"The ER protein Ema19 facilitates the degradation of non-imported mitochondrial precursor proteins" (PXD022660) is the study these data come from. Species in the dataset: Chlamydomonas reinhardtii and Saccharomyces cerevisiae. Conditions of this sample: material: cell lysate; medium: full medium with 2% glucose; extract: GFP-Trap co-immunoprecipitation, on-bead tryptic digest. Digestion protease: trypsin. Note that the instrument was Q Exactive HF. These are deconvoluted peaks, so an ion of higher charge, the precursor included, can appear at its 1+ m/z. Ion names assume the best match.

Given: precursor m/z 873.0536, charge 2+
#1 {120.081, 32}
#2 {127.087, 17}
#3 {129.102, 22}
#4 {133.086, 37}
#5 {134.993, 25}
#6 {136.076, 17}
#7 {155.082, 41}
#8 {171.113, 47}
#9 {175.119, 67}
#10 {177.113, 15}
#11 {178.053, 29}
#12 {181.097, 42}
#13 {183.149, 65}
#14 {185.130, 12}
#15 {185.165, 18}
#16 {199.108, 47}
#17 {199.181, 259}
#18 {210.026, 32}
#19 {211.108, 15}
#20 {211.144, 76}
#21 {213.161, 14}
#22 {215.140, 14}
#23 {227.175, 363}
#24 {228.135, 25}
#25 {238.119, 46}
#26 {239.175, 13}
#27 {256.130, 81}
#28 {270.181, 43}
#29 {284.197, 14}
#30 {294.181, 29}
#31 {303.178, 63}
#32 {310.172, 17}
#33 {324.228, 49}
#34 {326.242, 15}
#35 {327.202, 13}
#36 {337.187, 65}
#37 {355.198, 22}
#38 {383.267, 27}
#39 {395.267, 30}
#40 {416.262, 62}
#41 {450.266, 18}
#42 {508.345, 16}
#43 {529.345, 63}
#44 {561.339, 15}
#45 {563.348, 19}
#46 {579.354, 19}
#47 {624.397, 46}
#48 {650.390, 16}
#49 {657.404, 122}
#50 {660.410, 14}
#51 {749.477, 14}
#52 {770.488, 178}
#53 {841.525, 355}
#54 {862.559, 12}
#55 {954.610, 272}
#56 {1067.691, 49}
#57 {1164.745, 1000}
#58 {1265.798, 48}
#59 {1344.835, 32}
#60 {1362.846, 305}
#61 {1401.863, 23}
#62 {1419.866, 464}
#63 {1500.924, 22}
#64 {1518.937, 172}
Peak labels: 175.119 [y1] | 303.178 [y2] | 416.262 [y3] | 529.345 [y4] | 657.404 [y5] | 770.488 [y6] | 841.525 [y7] | 954.610 [y8] | 1067.691 [y9] | 1164.745 [y10] | 1265.798 [y11] | 1362.846 [y12] | 1419.866 [y13] | 1518.937 [y14] | 227.175 [b2] | 326.242 [b3] | 383.267 [b4] | 624.397 [y11-H2O 2+] | 1344.835 [y12-H2O] | 1401.863 [y13-H2O] | 1500.924 [y14-H2O] | 660.410 [b7-H2O] | 199.181 [a2] | 127.087 [int. GP-CO] | 155.082 [int. GP] | 171.113 [int. PT-CO] | 181.097 [int. PT-H2O] | 183.149 [int. PL-CO] | 185.130 [int. LA] | 185.165 [int. LV-CO] | 199.108 [int. PT] | 211.144 [int. PL] | 213.161 [int. LV] | 238.119 [int. GPT-H2O] | 256.130 [int. GPT] | 270.181 [int. LVG] | 324.228 [int. PLL] | 355.198 [int. VGPT] | 395.267 [int. PLLA] | 508.345 [int. PLLAL]
Shortlist:
* ILVGPTPLLALQLIQR 99%
Calculated mass: 1744.0975 Da
Precursor error: -2.8 ppm
Share of listed intensity explained: 90%
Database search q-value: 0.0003
Protein match: CCA tRNA nucleotidyltransferase, mitochondrial (CCA1, P21269)
Location: 268-283
Stretches of unproven order: none